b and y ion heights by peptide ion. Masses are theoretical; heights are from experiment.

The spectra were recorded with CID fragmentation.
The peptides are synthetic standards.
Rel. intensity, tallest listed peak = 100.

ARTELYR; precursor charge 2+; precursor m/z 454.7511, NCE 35
175.119 : 65 y1 / 228.146 : 19 b2 / 329.193 : 8 b3 / 338.182 : 17 y2 / 341.182 : 1 y5++ /
367.695 : 1 b6++ / 419.233 : 10 y6++ / 451.266 : 11 y3 / 458.236 : 10 b4 / 571.320 : 61 b5 /
580.309 : 22 y4 / 681.357 : 100 y5 / 734.383 : 90 b6

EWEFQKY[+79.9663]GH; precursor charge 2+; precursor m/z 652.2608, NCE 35
213.098 : 19 y2 / 316.129 : 6 b2 / 424.701 : 3 b6++ / 430.179 : 87 y6++ / 445.172 : 18 b3 /
456.128 : 37 y3 / 494.700 : 86 y7++ / 546.215 : 7 b7++ / 584.223 : 100 y4 / 587.740 : 88 y8++ /
592.240 : 7 b4 / 712.281 : 12 y5 / 720.299 : 9 b5 / 859.350 : 79 y6 / 988.392 : 21 y7 /
1091.423 : 4 b7 / 1148.445 : 37 b8

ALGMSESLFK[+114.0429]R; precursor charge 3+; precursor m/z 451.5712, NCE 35
185.128 : 7 b2 / 417.257 : 1 y2 / 490.762 : 4 y7++ / 556.282 : 2 y8++ / 564.325 : 4 y3 /
584.793 : 100 y9++ / 641.335 : 3 y10++